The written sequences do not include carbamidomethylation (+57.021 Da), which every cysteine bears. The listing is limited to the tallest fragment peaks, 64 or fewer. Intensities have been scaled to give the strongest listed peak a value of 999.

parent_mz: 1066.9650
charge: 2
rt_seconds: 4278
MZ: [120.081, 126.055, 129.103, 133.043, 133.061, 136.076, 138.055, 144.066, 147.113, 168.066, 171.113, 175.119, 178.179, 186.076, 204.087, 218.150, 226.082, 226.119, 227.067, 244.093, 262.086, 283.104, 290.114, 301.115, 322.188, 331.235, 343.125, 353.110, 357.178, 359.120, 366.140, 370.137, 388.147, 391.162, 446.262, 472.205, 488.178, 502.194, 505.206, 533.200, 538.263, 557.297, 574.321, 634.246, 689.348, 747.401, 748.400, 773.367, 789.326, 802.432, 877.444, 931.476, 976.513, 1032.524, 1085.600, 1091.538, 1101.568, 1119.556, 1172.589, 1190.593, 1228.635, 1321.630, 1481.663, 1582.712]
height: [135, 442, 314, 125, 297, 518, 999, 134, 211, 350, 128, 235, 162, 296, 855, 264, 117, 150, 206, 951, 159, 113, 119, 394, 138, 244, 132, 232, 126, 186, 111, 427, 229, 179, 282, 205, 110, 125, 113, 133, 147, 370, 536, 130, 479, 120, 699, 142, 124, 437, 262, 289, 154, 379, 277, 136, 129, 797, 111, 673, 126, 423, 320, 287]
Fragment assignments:
* 244.093 = b2
* 1119.556 = y10
* 1190.593 = y11
* 574.321 = y5
* 136.076 = Y immonium
* 689.348 = y6
* 802.432 = y7
* 370.137 = b4-H2O
* 1321.630 = y12
* 301.115 = b3
* 1032.524 = y9
* 557.297 = y5-NH3
* 1481.663 = y13
* 129.103 = y1-H2O
* 931.476 = y8
* 1582.712 = y14
* 446.262 = y4
* 218.150 = y2
* 331.235 = y3
* 388.147 = b4
* 147.113 = y1
* 227.067 = b2-NH3
* 472.205 = internal LDQD
* 359.120 = internal DQD
* 262.086 = internal TC
* 533.200 = b5-H2O
* 634.246 = b6-H2O
* 357.178 = internal LDQ
* 133.043 = C(cam) immonium
* 226.082 = b2-H2O
* 283.104 = b3-H2O
* 1172.589 = y11-H2O
Possible sequences:
#1 DQGSYTCMASTELDQDLAK [99%]
Mods: only the fixed ones
Formula: C86H137N23O36S2
Calculated mass: 2131.9038 Da
Explained intensity: 57%
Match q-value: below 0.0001
Organism: Mus musculus
Order not fixed by the main ion series: D1-Q2

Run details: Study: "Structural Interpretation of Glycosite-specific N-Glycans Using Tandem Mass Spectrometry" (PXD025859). Sample details: organism: Mus musculus; material: brain; treatment: untreated; extract: MAX glycopeptide enrichment. Proteins were digested with trypsin. Instrument and fragmentation method: Orbitrap Fusion Lumos, HCD.